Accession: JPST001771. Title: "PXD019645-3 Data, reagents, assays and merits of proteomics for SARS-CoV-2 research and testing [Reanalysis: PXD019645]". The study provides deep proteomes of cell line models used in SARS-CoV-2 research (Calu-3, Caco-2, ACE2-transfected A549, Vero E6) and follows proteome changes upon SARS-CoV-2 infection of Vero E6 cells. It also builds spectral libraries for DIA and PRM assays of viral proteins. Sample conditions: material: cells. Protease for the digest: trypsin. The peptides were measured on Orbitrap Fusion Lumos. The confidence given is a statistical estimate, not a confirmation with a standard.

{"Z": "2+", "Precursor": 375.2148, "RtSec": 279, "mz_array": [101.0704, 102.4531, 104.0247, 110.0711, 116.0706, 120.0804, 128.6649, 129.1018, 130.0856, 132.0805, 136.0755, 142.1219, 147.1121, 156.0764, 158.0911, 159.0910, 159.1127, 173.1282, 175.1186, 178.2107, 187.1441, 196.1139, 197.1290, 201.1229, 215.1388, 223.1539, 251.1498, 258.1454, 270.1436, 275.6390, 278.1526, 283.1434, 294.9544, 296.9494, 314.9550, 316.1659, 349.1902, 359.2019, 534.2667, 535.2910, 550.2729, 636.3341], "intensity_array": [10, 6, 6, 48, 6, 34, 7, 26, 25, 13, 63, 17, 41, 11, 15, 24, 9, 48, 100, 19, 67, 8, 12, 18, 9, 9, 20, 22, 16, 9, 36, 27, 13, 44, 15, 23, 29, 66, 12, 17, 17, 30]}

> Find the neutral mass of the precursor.
It is 748.415 Da, since (m/z − 1.00728) × 2 gives that value.

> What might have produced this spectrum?
ITSVAMK
Posterior probability: 0.95
Other candidates: none

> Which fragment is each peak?
y1 at 147.1121, y2 at 278.1526, y3 at 349.1902, y5 at 535.2910, y6 at 636.3341, b2 at 215.1388, y1-H2O at 129.1018, y1-NH3 at 130.0856, b2-H2O at 197.1290, a2 at 187.1441, int SVA at 258.1454

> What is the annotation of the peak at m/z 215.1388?
The peak at m/z 215.1388 belongs to b2, i.e. the first 2 residues (IT), charge 1+.

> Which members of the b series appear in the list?
b2.

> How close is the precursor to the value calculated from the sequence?
The m/z calculates to 375.2149, so the error is -0.4 ppm.